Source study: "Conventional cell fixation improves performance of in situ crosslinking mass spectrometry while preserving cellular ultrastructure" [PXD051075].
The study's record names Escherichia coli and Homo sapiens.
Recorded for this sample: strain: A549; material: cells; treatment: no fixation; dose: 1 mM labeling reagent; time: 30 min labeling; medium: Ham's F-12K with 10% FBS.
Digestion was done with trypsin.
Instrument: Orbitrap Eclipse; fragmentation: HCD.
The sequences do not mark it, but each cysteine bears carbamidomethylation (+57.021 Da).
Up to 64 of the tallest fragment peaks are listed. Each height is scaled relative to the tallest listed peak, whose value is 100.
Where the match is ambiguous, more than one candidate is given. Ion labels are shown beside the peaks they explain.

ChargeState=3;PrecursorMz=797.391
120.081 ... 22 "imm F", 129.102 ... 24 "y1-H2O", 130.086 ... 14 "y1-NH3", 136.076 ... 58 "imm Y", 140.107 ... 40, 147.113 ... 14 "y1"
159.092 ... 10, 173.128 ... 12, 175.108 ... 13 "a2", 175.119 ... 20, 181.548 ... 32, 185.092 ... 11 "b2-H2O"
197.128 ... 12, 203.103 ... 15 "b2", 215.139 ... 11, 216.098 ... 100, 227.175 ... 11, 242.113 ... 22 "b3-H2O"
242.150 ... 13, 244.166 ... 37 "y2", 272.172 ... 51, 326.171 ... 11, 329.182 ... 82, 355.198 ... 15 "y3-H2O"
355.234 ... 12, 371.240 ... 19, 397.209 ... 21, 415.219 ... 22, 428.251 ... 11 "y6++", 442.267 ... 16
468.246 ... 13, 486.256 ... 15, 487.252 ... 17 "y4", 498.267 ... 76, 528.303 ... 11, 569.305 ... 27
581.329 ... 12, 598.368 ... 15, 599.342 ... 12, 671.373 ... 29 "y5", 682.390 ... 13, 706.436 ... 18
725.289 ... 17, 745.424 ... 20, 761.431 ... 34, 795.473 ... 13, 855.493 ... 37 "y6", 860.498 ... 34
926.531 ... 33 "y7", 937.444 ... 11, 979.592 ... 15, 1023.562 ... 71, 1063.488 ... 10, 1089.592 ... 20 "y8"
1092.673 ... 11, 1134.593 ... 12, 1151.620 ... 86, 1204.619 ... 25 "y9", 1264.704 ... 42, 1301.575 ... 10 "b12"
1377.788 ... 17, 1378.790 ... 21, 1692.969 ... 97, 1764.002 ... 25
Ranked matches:
  TTGFGMIYDSLDYAK[Propionyl]K[Propionyl]NEPK - 40%
Neutral mass: 2389.151 Da